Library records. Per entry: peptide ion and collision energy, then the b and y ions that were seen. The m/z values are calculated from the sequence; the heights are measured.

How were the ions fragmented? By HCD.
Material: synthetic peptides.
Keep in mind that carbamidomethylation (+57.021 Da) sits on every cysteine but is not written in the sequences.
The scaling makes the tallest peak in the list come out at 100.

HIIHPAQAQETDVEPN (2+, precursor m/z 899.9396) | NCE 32
133.06(14) y1
230.11(100) y2
251.15(5) b2
359.16(4) y3
364.23(4) b3
434.74(2) b8++
498.77(5) b9++
501.29(11) b4
563.29(9) b10++
573.25(1) y5
613.82(4) b11++
669.38(4) b6
671.33(53) b12++
674.30(1) y6
720.87(12) b13++
785.39(13) b14++
797.44(6) b7
833.91(2) b15++
868.48(6) b8
996.54(6) b9
1125.58(7) b10
1226.63(2) b11
1298.59(1) y12
1341.65(14) b12
1440.72(10) b13
1569.77(32) b14

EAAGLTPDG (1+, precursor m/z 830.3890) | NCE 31
201.09(5) b2
288.12(94) y3
329.15(11) b4
389.17(88) y4
442.23(32) b5
543.28(100) b6
559.27(4) y6
630.31(8) y7

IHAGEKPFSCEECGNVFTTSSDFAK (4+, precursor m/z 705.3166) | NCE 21
147.11(3) y1
218.15(2) y2
251.15(18) b2
322.19(4) b3
378.18(4) y7++
428.71(11) y8++
480.25(4) y4
502.24(25) y9++
508.25(2) b5
515.89(5) b13+++
564.27(2) b10++
567.28(11) y5
572.91(17) b15+++
605.93(60) b16+++
628.79(6) b11++
654.31(28) y6
654.95(6) b17+++
688.64(19) b18+++
693.31(24) b12++
717.32(4) y13++
755.36(51) y7
773.33(17) b13++
801.84(14) b14++
856.40(82) y8
858.86(100) b15++
908.39(93) b16++
981.93(10) b17++
1003.47(52) y9
1102.54(4) y10

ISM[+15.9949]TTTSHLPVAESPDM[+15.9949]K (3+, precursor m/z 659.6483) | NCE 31
147.11(19) y1
201.12(41) b2
294.15(45) y2
409.18(5) y3
438.20(38) b8++
449.21(6) b4
494.74(15) b9++
495.23(78) y9++
506.23(45) y4
543.27(6) b10++
551.78(14) y10++
592.80(9) b11++
593.26(46) y5
620.31(7) y11++
628.32(14) b12++
651.30(12) b6
714.35(10) y13++
722.30(19) y6
764.87(20) y14++
793.34(50) y7
815.39(42) y15++
875.39(34) b8
888.91(29) y16++
892.41(19) y8
932.43(43) y17++
988.48(21) b9
989.46(100) y9
1102.54(8) y10

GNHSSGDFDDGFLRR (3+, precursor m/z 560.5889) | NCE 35
175.12(54) y1
296.19(4) y4++
309.13(8) b3
324.70(100) y5++
382.21(65) y6++
396.16(6) b4
513.26(34) y8++
599.29(9) y10++
642.80(22) y11++
648.39(10) y5
686.32(47) y12++
754.85(7) y13++

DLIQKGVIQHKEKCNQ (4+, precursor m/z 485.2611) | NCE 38
147.08(75) y1
229.12(73) b2
261.12(24) y2
403.69(6) y6++
421.15(31) y3
470.26(6) b4
472.22(38) y7++
490.26(8) y12+++
532.95(9) y13+++
536.25(7) y8++
549.24(31) y4
570.64(18) y14+++
592.80(35) y9++
642.33(13) y10++
655.38(13) b6
670.84(100) y11++
678.29(37) y5
734.89(88) y12++
806.38(54) y6
943.44(47) y7
1071.50(7) y8
1184.58(7) y9

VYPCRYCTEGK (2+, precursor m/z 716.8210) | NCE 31
147.11(5) y1
204.13(17) y2
263.14(9) b2
333.18(3) y3
434.22(3) y4
585.76(100) y9++
594.26(1) y5
667.29(25) y10++
676.32(1) b5
757.32(2) y6
913.42(2) y7
999.42(2) b7
1073.45(5) y8
1100.47(1) b8
1170.50(64) y9
1229.51(7) b9
1286.53(3) b10

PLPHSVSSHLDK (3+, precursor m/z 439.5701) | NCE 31
147.11(41) y1
211.14(49) b2
223.13(15) b4++
262.14(30) y2
266.65(13) b5++
343.68(8) y6++
375.22(14) y3
436.73(7) y8++
445.26(8) b4
505.26(84) y9++
512.28(9) y4
532.29(5) b5
553.78(100) y10++
585.80(13) b11++
599.31(7) y5
686.35(39) y6
785.42(14) y7
872.45(47) y8
1009.51(9) y9

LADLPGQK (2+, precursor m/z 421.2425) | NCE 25
147.11(13) y1
185.13(43) b2
300.16(27) b3
332.19(3) y3
413.24(3) b4
429.25(54) y4
542.33(14) y5
567.31(4) b6
657.36(100) y6
728.39(59) y7